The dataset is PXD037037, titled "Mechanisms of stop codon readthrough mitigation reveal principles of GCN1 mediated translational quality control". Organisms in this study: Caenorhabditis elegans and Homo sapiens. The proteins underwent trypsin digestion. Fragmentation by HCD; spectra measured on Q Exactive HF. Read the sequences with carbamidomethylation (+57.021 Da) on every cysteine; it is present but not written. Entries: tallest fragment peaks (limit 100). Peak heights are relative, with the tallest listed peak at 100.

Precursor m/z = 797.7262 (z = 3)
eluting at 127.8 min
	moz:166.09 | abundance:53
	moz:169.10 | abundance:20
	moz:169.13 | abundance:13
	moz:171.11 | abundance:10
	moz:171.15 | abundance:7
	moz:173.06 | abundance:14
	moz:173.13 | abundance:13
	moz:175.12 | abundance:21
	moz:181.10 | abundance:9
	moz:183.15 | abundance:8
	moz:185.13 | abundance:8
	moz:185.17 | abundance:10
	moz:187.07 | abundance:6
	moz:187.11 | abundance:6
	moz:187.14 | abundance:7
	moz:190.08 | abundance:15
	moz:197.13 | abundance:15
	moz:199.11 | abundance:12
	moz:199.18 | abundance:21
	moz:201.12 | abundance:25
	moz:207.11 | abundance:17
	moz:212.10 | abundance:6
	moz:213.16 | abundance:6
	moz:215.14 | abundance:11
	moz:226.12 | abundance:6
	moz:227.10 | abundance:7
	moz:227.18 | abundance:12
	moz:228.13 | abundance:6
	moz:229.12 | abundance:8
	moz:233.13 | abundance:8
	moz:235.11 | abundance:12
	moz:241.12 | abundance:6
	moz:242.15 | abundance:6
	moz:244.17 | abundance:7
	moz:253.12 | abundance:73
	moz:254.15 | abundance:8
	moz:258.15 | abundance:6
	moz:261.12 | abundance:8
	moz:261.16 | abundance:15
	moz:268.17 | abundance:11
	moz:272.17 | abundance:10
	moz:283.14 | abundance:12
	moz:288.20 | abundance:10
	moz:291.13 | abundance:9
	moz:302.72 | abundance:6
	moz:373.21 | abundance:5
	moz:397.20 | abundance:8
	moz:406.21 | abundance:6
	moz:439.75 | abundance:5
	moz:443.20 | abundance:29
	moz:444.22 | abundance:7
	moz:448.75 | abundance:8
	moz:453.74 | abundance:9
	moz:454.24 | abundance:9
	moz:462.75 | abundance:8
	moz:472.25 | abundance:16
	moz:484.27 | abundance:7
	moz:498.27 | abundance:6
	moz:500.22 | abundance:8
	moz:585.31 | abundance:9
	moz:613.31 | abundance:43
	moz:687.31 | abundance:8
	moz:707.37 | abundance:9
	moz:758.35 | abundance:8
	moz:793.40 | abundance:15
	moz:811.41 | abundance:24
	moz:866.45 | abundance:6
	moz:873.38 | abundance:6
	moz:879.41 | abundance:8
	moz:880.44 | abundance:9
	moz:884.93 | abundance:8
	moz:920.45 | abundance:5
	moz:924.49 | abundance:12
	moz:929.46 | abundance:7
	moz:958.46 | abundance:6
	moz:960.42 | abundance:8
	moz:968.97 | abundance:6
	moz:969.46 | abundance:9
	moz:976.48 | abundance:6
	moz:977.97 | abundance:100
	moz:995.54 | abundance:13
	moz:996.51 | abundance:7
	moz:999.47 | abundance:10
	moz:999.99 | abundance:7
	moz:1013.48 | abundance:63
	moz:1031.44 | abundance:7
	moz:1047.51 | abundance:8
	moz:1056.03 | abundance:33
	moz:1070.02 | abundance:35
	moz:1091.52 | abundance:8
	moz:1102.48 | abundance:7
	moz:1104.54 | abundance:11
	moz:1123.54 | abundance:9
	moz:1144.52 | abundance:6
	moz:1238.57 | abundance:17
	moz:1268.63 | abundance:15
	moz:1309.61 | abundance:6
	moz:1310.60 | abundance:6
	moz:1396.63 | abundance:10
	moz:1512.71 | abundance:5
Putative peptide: GRNDGLPTLASADNETRADALSF
Certainty: 99%
Theoretical neutral mass: 2390.1462 Da
Intensity explained: 61%
From protein: EGF-like domain-containing protein (gldi-2, Q7JP80)
Species: Caenorhabditis elegans
Neutral mass: 2390.157 Da
Peak assignments: b19^2 (977.97), y2 (253.12), b20^2 (1013.48), y1 (166.09), b6 (613.31), b21^2 (1070.02), b4 (443.20), int. LS (201.12), b8 (811.41), y11 (1238.57), b8-18 (793.40), b13 (1268.63), int. TL-18 (197.13), int. DG (173.06), int. LS-28 (173.13), b10 (995.54), int. PT (199.11), y2-18 (235.11), b9 (924.49), int. TL (215.14), int. GLP (268.17), b22-18^2 (1104.54), int. GL (171.11), y13 (1396.63), y8 (880.44), b9-17^2 (454.24), y10 (1123.54), a6 (585.31), int. PT-18 (181.10), b9-18^2 (453.74), b19-17^2 (969.46), b9^2 (462.75), b17^2 (884.93), b5 (500.22), b8-18^2 (397.20), int. LA (185.13), int. TL-28 (187.14), int. AD (187.07), y12 13C (1310.60), b19-18^2 (968.97), b10^2 (498.27), b8^2 (406.21), y12 (1309.61), int. TLAS (373.21), b18^2 (920.45)